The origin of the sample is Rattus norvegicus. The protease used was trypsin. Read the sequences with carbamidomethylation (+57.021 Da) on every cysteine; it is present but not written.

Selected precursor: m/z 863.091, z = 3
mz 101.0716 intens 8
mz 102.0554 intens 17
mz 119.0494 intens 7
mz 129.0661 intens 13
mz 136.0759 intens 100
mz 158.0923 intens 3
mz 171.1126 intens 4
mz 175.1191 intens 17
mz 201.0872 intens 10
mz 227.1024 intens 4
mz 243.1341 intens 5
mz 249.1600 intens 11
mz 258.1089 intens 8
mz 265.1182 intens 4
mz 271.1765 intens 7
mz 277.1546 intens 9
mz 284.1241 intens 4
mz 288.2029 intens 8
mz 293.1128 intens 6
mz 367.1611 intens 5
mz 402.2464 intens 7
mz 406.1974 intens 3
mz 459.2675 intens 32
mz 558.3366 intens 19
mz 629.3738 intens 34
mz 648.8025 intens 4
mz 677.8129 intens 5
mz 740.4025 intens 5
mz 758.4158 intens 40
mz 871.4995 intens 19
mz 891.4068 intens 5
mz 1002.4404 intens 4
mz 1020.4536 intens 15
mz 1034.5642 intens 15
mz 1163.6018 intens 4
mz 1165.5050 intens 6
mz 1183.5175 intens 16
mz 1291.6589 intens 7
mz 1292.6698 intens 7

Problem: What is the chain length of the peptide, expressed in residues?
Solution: A total of 23 residues.

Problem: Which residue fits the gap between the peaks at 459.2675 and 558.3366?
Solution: Peak-to-peak difference 99.0691; matches valine (V), residue mass 99.0684.

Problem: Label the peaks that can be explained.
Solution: {"y1": 175.12, "y2": 288.20, "y3": 402.25, "y4": 459.27, "y5": 558.34, "y6": 629.37, "y7": 758.42, "y8": 871.50, "y9": 1034.56, "y10": 1163.60, "y12": 1291.66, "b8": 891.41, "b9": 1020.45, "b10": 1183.52, "y1-NH3": 158.09, "y2-NH3": 271.18, "b9-H2O": 1002.44, "b10-H2O": 1165.51, "internal-GA-CO": 101.07, "internal-GA": 129.07, "internal-LG": 171.11, "internal-AE": 201.09, "internal-PE": 227.10, "internal-LQ[Deamidated]": 243.13, "internal-YL-CO": 249.16, "internal-GAE": 258.11, "internal-TY": 265.12, "internal-YL": 277.15, "internal-PEG": 284.12, "internal-YE": 293.11, "internal-EYL": 406.20, "Imm-E": 102.06, "Imm-Y": 136.08, "y12 isotope": 1292.67}

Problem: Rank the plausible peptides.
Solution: LPEGTTYEEYLGAEYLQ[Deamidated]AVGNIR
Conf.: 0.99

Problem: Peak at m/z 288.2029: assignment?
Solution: The ion at m/z 288.2029 is y2, corresponding to the last 2 residues (IR), charge 1+.

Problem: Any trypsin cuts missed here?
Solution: No site was missed.

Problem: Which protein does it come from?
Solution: Serotransferrin (Tf, P12346), residues 660 to 682 (not unique: other genes encoding it, 1).